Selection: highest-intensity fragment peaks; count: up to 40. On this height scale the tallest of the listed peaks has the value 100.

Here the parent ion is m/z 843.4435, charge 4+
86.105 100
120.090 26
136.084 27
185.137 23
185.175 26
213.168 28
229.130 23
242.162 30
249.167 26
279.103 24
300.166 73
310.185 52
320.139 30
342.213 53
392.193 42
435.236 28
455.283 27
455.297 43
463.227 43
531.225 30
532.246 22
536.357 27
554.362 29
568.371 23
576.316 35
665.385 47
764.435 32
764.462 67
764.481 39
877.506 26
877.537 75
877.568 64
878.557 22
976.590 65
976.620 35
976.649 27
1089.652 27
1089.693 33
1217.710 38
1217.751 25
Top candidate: ALDYLSTC[Carbamidomethyl]IDQVQTFGDILQLVIVELIYK (confidence 0.90)
Modified residues: carbamidomethylation on C8 | Chemical formula: C155H248N34O47S | Monoisotopic mass: 3369.7782 Da | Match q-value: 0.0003 | From protein: Coatomer subunit beta (COPB1, P53618) | Position in protein: 205-233 | Organism: Homo sapiens | Order not fixed by the main ion series: A1-Y4, L5-L19, E25-K29
Annotation: 455.28 (IVEL internal), 463.23 (b_4+), 665.39 (y_5+), 764.46 (y_6+), 877.54 (y_7+), 976.62 (y_8+), 1089.69 (y_9+), 1217.75 (y_10+)

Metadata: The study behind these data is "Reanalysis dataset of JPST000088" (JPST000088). This one is from Homo sapiens. Protease: trypsin. The data come from TripleTOF 5600.